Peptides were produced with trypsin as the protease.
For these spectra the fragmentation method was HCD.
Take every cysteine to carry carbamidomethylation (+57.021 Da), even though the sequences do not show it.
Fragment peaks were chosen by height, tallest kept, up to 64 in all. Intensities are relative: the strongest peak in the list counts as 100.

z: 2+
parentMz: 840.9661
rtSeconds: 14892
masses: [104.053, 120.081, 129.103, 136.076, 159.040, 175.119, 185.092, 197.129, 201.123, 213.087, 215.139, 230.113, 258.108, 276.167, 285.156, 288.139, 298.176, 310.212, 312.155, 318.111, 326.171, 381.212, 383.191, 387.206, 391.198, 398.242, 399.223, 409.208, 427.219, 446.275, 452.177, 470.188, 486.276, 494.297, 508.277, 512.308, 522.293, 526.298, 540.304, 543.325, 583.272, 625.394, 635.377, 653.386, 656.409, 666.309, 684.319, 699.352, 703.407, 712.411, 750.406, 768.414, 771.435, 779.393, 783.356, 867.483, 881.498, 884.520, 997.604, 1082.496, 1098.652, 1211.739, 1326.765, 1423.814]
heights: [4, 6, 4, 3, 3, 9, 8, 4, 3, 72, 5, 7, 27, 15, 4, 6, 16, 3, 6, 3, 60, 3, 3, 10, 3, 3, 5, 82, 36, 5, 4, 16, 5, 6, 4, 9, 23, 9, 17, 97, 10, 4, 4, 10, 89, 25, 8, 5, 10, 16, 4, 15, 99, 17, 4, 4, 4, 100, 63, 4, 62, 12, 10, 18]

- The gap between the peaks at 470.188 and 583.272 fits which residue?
  A gap of 113.084 fits leucine or isoleucine (L/I), residue mass 113.084.

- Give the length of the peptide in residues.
  Length: 15 residues.

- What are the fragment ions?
  b1 = 159.040 | y1 = 175.119 | internal-PD-CO = 185.092 | internal-VP = 197.129 | internal-PD = 213.087 | internal-LT = 215.139 | a2 = 230.113 | b2 = 258.108 | y2 = 276.167 | internal-VPD = 312.155 | internal-PDL = 326.171 | internal-DLPG = 383.191 | internal-PDLT = 427.219 | y4 = 446.275 | b4-H2O = 452.177 | b4 = 470.188 | y5-NH3 = 526.298 | internal-PDLTL = 540.304 | y5 = 543.325 | b5 = 583.272 | internal-PDLTLI = 653.386 | y6 = 656.409 | b6-H2O = 666.309 | b6 = 684.319 | y13-H2O(2+) = 703.407 | y13(2+) = 712.411 | y7 = 771.435 | b7-H2O = 779.393 | y8 = 884.520 | y9 = 997.604 | y10 = 1098.652 | y11 = 1211.739 | y12 = 1326.765 | y13 = 1423.814

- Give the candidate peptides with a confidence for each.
  * (carb)-DVPDLTLIDLPGITR | 99%

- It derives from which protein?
  Interferon-induced GTP-binding protein Mx1 (MX1, P20591), residues 170 to 184.